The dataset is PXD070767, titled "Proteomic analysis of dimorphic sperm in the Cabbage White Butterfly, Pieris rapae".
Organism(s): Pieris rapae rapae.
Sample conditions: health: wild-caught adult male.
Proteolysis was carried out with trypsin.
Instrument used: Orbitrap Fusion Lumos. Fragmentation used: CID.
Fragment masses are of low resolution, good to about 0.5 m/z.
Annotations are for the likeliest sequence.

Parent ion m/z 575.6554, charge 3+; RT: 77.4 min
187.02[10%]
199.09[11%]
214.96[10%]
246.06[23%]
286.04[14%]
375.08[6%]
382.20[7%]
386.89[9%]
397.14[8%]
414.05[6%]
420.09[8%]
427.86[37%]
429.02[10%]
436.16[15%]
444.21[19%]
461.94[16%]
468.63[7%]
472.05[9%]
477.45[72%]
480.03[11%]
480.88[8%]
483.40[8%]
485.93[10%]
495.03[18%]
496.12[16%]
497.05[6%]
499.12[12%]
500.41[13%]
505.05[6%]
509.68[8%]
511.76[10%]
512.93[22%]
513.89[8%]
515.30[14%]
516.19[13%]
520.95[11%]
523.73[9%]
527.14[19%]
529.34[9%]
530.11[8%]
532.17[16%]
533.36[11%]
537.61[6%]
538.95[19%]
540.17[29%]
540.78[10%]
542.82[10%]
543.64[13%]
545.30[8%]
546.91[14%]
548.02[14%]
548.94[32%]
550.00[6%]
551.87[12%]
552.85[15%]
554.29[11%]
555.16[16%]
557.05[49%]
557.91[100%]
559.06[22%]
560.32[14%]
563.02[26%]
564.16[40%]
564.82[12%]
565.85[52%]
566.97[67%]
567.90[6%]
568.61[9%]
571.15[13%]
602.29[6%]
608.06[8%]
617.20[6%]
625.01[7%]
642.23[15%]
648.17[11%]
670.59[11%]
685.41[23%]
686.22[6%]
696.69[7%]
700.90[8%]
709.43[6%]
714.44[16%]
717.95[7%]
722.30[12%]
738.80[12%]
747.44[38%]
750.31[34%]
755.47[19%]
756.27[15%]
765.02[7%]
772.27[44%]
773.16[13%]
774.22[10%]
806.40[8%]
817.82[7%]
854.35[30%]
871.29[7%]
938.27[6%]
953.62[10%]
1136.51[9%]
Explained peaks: [(246.06, "y2"), (375.08, "y3"), (571.15, "y5"), (685.41, "y6"), (772.27, "y7"), (871.29, "y8"), (436.16, "y8(2+)"), (485.93, "y9(2+)"), (214.96, "b2"), (529.34, "b5"), (642.23, "b6"), (755.47, "b7"), (854.35, "b8"), (427.86, "b8(2+)"), (953.62, "b9"), (477.45, "b9(2+)"), (520.95, "b10(2+)"), (187.02, "a2"), (686.22, "y6 isotope"), (773.16, "y7 isotope")]
Candidate: TLENAIIVVSNPVEAR
How sure: firm
Not ruled out: none
Modified residues: none
Formula: C75H129N21O25
Calculated monoisotopic mass: 1723.9468 Da
Precursor mass error: -1.4 ppm
Matched intensity: 24%
Cleavages seen: 10 of 15
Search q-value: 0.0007
Precursor neutral mass: 1723.944 Da